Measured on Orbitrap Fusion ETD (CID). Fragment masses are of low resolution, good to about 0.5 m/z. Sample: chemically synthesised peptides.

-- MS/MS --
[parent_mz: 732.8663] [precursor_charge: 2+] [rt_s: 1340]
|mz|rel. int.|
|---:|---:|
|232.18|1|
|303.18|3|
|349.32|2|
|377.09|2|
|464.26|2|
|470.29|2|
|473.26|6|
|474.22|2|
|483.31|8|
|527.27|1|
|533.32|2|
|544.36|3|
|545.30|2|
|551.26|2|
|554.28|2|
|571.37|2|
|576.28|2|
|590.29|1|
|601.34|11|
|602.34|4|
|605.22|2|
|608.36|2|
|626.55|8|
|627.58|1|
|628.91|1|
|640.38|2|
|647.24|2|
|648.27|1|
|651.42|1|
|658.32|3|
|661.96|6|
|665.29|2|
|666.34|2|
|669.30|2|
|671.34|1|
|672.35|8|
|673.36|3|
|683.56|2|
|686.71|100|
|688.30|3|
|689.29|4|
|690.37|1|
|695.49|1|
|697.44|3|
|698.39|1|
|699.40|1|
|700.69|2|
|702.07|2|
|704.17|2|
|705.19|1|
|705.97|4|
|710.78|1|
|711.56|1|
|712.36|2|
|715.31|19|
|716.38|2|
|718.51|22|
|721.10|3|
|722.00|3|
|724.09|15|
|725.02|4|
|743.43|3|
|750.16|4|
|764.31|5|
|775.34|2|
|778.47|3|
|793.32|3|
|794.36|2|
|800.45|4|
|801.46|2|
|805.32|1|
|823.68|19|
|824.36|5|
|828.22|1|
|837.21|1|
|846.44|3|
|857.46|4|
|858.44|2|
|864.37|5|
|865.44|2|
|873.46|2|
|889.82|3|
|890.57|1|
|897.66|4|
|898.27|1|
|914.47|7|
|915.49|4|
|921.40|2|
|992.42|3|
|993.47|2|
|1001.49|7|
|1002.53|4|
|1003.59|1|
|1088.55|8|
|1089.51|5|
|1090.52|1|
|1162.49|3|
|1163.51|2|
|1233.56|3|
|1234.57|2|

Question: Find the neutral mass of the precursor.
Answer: Using (m/z − 1.00728) × 2, the mass is 1463.718 Da.

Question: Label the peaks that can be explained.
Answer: 303.18 (y3+); 473.26 (y5+); 544.36 (y6+); 601.34 (y7+); 672.35 (y8+); 743.43 (y9+); 800.45 (y10+); 857.46 (y11+); 914.47 (y12+); 1001.49 (y13+); 1088.55 (y14+); 626.55 (y15++); 661.96 (y16++); 697.44 (y17++); 793.32 (b10+); 864.37 (b11+); 992.42 (b13+); 1162.49 (b15+); 775.34 (b10-H2O+); 846.44 (b11-H2O+); 724.09 (parent-H2O++); 474.22 (y5+ isotope); 602.34 (y7+ isotope); 673.36 (y8+ isotope); 801.46 (y10+ isotope); 858.44 (y11+ isotope); 865.44 (b11+ isotope); 915.49 (y12+ isotope); 993.47 (b13+ isotope); 1002.53 (y13+ isotope); 1089.51 (y14+ isotope); 1163.51 (b15+ isotope)

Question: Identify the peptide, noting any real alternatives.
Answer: AAAYSSGGGAAGAGLAGR, confident, 99%

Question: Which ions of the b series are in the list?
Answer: b10, b11, b13 and b15.

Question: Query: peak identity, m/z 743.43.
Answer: Ion y9+ is the peak at m/z 743.43: the last 9 residues (AAGAGLAGR), charge 1+.

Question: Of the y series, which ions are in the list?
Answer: y3, y5, y6, y7, y8, y9, y10, y11, y12, y13, y14, y15, y16 and y17.